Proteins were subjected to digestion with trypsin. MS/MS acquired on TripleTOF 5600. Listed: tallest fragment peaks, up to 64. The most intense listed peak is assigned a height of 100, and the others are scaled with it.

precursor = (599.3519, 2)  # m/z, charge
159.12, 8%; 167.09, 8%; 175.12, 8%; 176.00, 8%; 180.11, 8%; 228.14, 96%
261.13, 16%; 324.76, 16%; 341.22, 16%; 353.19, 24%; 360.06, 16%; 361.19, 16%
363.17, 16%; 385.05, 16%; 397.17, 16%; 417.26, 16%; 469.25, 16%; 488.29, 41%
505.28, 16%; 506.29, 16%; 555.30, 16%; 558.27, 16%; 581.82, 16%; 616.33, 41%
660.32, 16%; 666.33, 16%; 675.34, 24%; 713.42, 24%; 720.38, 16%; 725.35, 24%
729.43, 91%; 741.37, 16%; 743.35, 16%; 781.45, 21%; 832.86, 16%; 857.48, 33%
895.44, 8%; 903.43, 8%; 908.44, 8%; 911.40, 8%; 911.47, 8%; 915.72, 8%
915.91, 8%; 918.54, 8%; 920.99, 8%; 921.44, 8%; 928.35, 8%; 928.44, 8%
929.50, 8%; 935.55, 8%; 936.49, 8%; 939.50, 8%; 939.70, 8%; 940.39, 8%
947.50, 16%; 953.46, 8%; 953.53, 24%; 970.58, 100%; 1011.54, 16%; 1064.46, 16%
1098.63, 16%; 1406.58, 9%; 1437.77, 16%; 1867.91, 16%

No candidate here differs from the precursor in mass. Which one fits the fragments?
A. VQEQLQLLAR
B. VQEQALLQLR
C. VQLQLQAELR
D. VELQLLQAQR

C, that is, VQLQLQAELR. For the b and y ions, the match counts are 3 for A, 3 for B, 9 for C and 1 for D.

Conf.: 0.99
Labelled peaks: [(970.58, "y8"), (228.14, "b2"), (729.43, "y6"), (488.29, "y4"), (616.33, "y5"), (857.48, "y7"), (953.53, "y8-NH3"), (781.45, "b7"), (341.22, "b3"), (1098.63, "y9")]